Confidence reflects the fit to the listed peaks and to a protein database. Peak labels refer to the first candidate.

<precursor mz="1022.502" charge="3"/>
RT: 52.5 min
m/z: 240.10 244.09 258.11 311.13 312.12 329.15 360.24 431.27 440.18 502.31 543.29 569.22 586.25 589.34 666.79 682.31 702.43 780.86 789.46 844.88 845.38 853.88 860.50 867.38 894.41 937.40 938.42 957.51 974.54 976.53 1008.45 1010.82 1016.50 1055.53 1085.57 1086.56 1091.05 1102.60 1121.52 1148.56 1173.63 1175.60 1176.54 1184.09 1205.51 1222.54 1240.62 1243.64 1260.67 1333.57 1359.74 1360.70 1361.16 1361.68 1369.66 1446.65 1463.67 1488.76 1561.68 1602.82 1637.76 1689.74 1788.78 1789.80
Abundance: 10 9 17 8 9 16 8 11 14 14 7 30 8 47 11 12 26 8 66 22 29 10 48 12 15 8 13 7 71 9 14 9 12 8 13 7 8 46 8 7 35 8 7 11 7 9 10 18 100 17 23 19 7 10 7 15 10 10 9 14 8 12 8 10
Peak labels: y2 = 360.24, y3 = 431.27, y4 = 502.31, y5 = 589.34, y6 = 702.43, y7 = 789.46, y8 = 860.50, y9 = 974.54, y10 = 1102.60, y11 = 1173.63, y12 = 1260.67, y13 = 1359.74, y14 = 1488.76, y15 = 1602.82, y19^2 = 1055.53, y20^2 = 1091.05, y21^2 = 1148.56, y22^2 = 1184.09, y23^2 = 1240.62, b3 = 329.15, b5 = 586.25, b11 = 1222.54, b13 = 1463.67, b15^2 = 853.88, y9-NH3 = 957.51, y10-NH3 = 1085.57, y10-NH3^2 = 543.29, y12-NH3 = 1243.64, b3-H2O = 311.13, b3-NH3 = 312.12, b4-NH3 = 440.18, b5-NH3 = 569.22, b6-NH3 = 682.31, b8-H2O = 867.38, b9-H2O = 938.42, b11-NH3 = 1205.51, b12-NH3 = 1333.57, b12-H2O^2 = 666.79, b13-NH3 = 1446.65, b14-NH3^2 = 780.86, b15-NH3 = 1689.74, b15-H2O^2 = 844.88, b15-NH3^2 = 845.38, b16-NH3 = 1788.78, b16-H2O^2 = 894.41, p-H2O^3 = 1016.50, internal EQ-H2O = 240.10, internal NE = 244.09, internal EQ = 258.11
Putative peptide: QAEQELADAHEQLNEVSAQNASISAAK[Carbamidomethyl]R
Estimated confidence: 0.70
Not ruled out: none found

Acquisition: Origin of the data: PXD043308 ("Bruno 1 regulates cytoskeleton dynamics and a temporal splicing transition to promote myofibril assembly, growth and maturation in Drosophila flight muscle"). Sample: Drosophila melanogaster. Dissected flight muscle (30 flies per sample) processed with iST kit (trypsin); peptides separated on 25 cm C18 nanoLC column, 100 min gradient; Q Exactive HF, data-dependent top-10 acquisition, label-free. Recorded for this sample: material: flight muscle. The peptides result from digestion with trypsin. The measurements used Q Exactive HF as the mass spectrometer and HCD for fragmentation.